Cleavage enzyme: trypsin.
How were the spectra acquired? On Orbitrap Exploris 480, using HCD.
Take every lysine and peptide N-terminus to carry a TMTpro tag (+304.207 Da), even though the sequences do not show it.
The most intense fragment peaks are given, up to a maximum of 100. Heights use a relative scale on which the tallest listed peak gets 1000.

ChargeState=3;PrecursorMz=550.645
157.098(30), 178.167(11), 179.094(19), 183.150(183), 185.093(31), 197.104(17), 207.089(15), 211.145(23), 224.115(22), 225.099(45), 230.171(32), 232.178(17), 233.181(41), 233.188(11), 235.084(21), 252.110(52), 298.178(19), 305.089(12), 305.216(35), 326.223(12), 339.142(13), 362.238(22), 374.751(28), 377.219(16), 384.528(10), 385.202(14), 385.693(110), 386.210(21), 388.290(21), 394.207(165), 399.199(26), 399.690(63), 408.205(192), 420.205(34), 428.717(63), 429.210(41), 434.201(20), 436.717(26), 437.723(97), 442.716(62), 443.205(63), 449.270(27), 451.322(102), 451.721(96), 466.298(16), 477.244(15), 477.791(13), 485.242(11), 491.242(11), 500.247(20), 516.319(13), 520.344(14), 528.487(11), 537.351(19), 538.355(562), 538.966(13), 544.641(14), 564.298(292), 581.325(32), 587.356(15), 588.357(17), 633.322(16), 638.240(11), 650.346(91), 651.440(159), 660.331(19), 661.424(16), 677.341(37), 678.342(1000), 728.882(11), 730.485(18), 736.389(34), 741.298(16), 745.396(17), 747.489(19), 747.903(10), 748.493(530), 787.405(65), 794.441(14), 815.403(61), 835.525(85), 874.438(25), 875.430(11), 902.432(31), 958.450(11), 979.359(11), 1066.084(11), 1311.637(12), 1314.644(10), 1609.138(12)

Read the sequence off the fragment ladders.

Precursor record: m/z 550.645 | charge 3+ | neutral mass 1648.913 Da.

From the C-terminus, the y series, with water plus one proton (19.018) as its origin:
y1 451.322: +432.304 = K(+304.21)
y2 538.355: +87.033 = S
y3 651.440: +113.085 = L/I
y4 748.493: +97.053 = P
y5 835.525: +87.032 = S
What remains between the final y ion and the whole peptide (MH+)? 814.40 = a gap (residues unknown)

b ladder (N-terminus first), start = proton (1.007):
b1 362.238: +361.231 = G with the terminal +304.21
b2 449.270: +87.032 = S
b3 564.298: +115.028 = D
b4 678.342: +114.044 = N
b5 815.403: +137.061 = H
b6 902.432: +87.029 = S

Assigned peptide GSDNHSPISK, theoretical mass 1648.903 Da. The mass differences alone cannot distinguish L from I.

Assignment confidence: near certain, 99%
Peak assignments: 157.098 internal SP-CO, 183.150 internal PI-CO, 185.093 internal SP, 197.104 internal HS-CO, 207.089 internal HS-H2O, 211.145 internal PI, 224.115 internal NH-CO, 225.099 internal HS, 252.110 internal NH, 298.178 internal SPI, 305.216 tag ion, 326.223 y3++, 339.142 internal NHS, 362.238 b1+, 374.751 y4++, 399.199 b5-H2O++, 399.690 b5-NH3++, 408.205 b5++, 442.716 b6-H2O++, 443.205 b6-NH3++, 449.270 b2+, 451.322 y1+, 451.721 b6++, 477.791 y6-H2O++, 491.242 b7-H2O++, 500.247 b7++, 520.344 y2-H2O+, 538.355 y2+, 544.641 parent-H2O+++, 564.298 b3+, 650.346 a4+, 651.440 y3+, 660.331 b4-H2O+, 678.342 b4+, 730.485 y4-H2O+, 748.493 y4+, 787.405 a5+, 815.403 b5+, 835.525 y5+, 874.438 a6+, 902.432 b6+